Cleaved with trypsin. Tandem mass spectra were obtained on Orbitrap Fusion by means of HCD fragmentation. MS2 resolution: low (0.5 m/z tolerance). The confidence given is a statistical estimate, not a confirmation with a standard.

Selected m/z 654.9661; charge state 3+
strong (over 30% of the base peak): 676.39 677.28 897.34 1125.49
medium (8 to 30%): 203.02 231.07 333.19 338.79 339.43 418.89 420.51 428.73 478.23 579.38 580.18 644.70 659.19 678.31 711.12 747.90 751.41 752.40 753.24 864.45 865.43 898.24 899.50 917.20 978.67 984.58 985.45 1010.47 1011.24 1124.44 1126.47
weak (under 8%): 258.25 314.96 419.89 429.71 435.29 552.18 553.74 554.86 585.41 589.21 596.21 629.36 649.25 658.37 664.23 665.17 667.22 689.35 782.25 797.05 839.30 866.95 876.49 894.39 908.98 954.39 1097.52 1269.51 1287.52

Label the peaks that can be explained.
478.23  y4
579.38  y5
676.39  y6
338.79  y6^2
839.30  y7
753.24  y13^2
866.95  y15^2
231.07  b2
596.21  b5
782.25  b7
897.34  b8
1010.47  b9
1124.44  b10
1287.52  b11
644.70  b11^2
658.37  y6-H2O
553.74  b10-H2O^2
1269.51  b11-H2O
203.02  a2
580.18  y5 M+1
677.28  y6 M+1
898.24  b8 M+1

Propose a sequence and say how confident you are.
TEIDHDADLNYPTMTAR
Reliability: 99%
Runners-up: -

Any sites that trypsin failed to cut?
None present.

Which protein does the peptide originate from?
Subtilisin-like protease SBT4.1 (SBT4.1, F4IG09), residues 647 to 663; number of other genes with the same peptide: 4.

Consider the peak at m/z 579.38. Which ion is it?
The identity of the m/z 579.38 peak is y5: the last 5 residues (TMTAR), charge 1+.